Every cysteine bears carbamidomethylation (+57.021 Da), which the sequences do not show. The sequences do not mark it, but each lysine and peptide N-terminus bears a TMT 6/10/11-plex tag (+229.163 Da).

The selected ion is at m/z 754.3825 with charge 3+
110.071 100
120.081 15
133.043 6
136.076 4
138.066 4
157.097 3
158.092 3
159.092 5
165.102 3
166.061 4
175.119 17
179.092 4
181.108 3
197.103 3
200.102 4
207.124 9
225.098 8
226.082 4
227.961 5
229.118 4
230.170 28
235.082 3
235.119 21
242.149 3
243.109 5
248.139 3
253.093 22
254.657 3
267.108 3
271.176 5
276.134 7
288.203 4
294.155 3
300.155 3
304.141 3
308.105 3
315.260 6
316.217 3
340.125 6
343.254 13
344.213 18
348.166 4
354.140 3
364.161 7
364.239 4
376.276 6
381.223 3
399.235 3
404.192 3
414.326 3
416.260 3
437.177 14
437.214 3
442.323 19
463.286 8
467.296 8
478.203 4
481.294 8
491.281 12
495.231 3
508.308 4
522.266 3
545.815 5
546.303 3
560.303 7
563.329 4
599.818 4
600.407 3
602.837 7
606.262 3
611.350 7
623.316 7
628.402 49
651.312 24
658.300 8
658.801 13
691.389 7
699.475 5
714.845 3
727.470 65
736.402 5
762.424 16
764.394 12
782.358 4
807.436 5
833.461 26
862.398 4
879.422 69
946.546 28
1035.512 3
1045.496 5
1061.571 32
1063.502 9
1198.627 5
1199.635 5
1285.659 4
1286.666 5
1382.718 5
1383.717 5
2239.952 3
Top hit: NFCLDPSHDLAAQFQIR (99%)
Calculated monoisotopic mass: 2260.1262 Da; Precursor error: -0.2 ppm; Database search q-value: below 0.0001; From protein: NADH dehydrogenase [ubiquinone] 1 alpha subcomplex subunit 10, mitochondrial (ND-42, P91929); Neutral mass: 2260.126 Da; Order not shown by the fragments: none
Assigned peaks: 110.071 [imm(H)], 120.081 [imm(F)], 133.043 [imm(C(cam))], 158.092 [y1-NH3], 175.119 [y1], 197.103 [internal SH-CO], 200.102 [internal AQ], 225.098 [internal SH], 229.118 [internal LD], 230.170 [intact tag], 242.149 [internal QI], 248.139 [internal QF-CO], 253.093 [internal HD], 271.176 [y2-NH3], 276.134 [internal QF], 288.203 [y2], 300.155 [internal DLA], 308.105 [internal FC], 316.217 [a1], 340.125 [internal SHD], 344.213 [b1], 399.235 [y3-NH3], 404.192 [internal QFQ], 416.260 [y3], 437.177 [internal DPSH], 437.214 [internal HDLA], 463.286 [a2], 491.281 [b2], 546.303 [y4-NH3], 563.329 [y4], 599.818 [y10++], 623.316 [a3], 651.312 [b3], 658.300 [b9++], 658.801 [b9++ isotope], 691.389 [y5], 714.845 [b10++], 736.402 [a4], 762.424 [y6], 764.394 [b4], 833.461 [y7], 862.398 [b5-NH3], 879.422 [b5], 946.546 [y8], 1035.512 [a7], 1045.496 [b7-H2O], 1061.571 [y9], 1063.502 [b7], 1198.627 [y10], 1199.635 [y10 isotope], 1285.659 [y11], 1286.666 [y11 isotope], 1382.718 [y12], 1383.717 [y12 isotope]

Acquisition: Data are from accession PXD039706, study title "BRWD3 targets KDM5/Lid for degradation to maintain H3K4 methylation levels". The material is from Drosophila melanogaster. Recorded for this sample: material: embryos; time: 18-24 h after egg laying; extract: anti-HA immunoprecipitation; mixed conditions: BRWD3-HA IP and Oregon-R control IP, 3 replicates each. enzyme=trypsin. MS/MS on Orbitrap Fusion, fragmentation by HCD.